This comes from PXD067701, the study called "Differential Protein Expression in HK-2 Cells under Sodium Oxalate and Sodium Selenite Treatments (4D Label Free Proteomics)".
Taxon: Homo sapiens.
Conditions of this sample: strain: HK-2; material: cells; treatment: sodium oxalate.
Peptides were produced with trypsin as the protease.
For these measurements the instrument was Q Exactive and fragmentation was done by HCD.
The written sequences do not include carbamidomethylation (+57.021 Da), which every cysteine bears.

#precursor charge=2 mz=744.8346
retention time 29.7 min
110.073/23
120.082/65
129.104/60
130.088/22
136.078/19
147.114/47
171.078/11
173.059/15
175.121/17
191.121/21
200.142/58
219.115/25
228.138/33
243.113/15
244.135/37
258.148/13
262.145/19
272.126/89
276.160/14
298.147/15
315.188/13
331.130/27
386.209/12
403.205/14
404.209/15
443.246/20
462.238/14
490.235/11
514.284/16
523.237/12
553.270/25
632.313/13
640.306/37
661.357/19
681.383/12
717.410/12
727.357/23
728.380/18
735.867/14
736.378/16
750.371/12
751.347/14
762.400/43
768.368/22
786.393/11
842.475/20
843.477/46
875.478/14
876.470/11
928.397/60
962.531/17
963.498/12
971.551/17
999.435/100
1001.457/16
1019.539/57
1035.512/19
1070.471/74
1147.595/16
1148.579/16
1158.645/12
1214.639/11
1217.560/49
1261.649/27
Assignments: {"y1 +K": 147.114, "y2 +D": 262.145, "y5 +GSF": 553.270, "y6 +S": 640.306, "y7 +Q": 768.368, "y8 +C": 928.397, "y9 +A": 999.435, "y10 +A": 1070.471, "y11 +F": 1217.560, "b2 +DG": 173.059, "b3 +V": 272.126, "b5 +FA": 490.235, "y1-H2O": 129.104, "y1-NH3": 130.088, "y7-NH3": 751.347, "a3": 244.135, "a5": 462.238, "immonium F": 120.082}
Top hit: DGVFAACQSGSFDK, 99%
PTMs: only the fixed ones | Molecular formula: C63H93N17O23S | Mass error: +13.1 ppm | Matched intensity: 46% | Bonds covered: 10 of 13 | From protein: Replication factor C subunit 4 (RFC4, P35249) | Position in protein: 275-288 | Taxon: Homo sapiens | Cleavage: one end was not made by the enzyme